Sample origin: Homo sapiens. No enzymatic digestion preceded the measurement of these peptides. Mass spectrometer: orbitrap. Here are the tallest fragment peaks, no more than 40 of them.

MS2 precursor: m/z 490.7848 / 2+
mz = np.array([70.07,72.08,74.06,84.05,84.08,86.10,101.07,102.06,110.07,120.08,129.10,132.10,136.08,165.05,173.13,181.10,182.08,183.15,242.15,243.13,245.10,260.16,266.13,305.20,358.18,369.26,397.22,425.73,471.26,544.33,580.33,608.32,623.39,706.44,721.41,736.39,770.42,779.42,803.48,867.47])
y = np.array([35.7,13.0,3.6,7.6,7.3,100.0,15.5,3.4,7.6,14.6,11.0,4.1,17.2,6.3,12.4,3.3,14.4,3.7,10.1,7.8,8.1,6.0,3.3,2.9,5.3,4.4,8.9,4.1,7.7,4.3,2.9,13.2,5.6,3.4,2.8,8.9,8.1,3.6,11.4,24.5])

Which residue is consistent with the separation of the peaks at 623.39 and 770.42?
With a residue mass of 147.04, methionine (M) with oxidation matches the gap of 147.03.

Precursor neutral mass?
Subtract 1.00728 from the m/z and multiply the result by 2: 979.555 Da.

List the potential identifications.
  IPM(ox)IIHQL [almost certain]

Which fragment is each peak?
{"imm(P)": 70.07, "imm(Q-NH3)": 84.05, "imm(L/I)": 86.10, "imm(Q)": 101.07, "imm(H)": 110.07, "y1": 132.10, "a2": 183.15, "y2-H2O": 242.15, "y2-NH3": 243.13, "y2": 260.16, "int HQ": 266.13, "b3": 358.18, "y3": 397.22, "y7-NH3++": 425.73, "b4": 471.26, "int PM(ox)IIH": 608.32, "y5": 623.39, "b6": 721.41, "y6": 770.42, "y7-CH4SO": 803.48, "y7": 867.47}

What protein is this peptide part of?
Importin subunit alpha-4 (KPNA3, O00505), residues 370 to 377.